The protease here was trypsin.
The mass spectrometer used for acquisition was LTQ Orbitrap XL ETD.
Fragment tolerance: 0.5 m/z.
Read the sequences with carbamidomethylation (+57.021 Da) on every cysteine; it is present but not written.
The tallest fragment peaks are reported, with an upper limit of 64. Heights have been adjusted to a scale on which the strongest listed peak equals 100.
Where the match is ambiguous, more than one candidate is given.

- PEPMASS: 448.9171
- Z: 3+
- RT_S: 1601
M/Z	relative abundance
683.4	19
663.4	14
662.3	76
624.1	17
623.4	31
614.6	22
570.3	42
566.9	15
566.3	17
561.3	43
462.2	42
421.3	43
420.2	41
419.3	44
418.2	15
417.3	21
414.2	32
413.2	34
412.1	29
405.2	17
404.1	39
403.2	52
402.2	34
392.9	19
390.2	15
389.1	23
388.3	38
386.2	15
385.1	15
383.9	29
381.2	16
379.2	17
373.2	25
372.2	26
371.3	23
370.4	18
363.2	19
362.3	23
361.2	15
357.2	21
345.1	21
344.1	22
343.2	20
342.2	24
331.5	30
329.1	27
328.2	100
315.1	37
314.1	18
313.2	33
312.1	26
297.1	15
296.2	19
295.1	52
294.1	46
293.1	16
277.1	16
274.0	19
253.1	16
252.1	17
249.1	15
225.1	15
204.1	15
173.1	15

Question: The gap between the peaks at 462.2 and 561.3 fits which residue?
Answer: A residue mass of 99.1, that of valine (V), matches the observed gap of 99.1.

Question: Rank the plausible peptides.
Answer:
- VGKEGVITVEEGK	99%

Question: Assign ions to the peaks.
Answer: 662.3 y6; 561.3 y5; 462.2 y4; 570.3 b6; 388.3 y7++; 623.4 y12++; 342.2 b7++; 392.9 b8++; 683.4 b7; 204.1 y2; 663.4 y6 iso1

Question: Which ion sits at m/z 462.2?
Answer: The signal at m/z 462.2 corresponds to y4, namely the last 4 residues (EEGK), charge 1+.

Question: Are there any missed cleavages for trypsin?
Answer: The count is 1, after K3.

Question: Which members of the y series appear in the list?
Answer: y2, y4, y5, y6, y7 and y12.